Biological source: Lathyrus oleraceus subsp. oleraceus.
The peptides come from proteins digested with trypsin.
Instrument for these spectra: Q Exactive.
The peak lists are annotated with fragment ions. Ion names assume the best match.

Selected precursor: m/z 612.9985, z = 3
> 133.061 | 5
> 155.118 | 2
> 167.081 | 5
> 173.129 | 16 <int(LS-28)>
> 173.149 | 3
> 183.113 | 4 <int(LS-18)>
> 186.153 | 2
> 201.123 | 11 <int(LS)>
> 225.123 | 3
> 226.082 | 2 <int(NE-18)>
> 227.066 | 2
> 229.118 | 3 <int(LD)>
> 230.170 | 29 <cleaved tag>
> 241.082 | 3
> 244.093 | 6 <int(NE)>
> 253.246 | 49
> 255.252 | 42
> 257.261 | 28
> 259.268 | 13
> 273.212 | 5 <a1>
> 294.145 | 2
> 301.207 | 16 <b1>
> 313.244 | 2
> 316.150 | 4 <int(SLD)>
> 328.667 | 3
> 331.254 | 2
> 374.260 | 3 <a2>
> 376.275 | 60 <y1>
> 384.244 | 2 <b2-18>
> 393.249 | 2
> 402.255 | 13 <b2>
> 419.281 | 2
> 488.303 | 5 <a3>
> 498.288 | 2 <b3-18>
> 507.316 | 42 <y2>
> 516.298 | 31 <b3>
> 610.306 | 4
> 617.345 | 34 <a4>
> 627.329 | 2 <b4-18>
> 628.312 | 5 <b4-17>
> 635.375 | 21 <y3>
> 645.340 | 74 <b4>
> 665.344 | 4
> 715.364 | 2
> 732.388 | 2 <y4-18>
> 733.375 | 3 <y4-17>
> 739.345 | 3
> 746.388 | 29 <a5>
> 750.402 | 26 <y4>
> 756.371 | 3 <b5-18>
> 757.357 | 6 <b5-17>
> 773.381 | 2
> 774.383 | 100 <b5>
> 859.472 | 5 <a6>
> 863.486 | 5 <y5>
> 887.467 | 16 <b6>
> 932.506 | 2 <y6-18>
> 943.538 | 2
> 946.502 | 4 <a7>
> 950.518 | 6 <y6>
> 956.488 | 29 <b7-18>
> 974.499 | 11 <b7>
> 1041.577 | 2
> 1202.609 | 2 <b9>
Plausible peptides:
#1 [+229.1629]-ATNEELSLDQMK[+229.1629] (0.99)
Modified residues: a TMT 6/10/11-plex tag on the N-terminus and a TMT 6/10/11-plex tag on K12; Monoisotopic mass: 1835.9705 Da; Mass error: +1.7 ppm; Matched intensity: 77%; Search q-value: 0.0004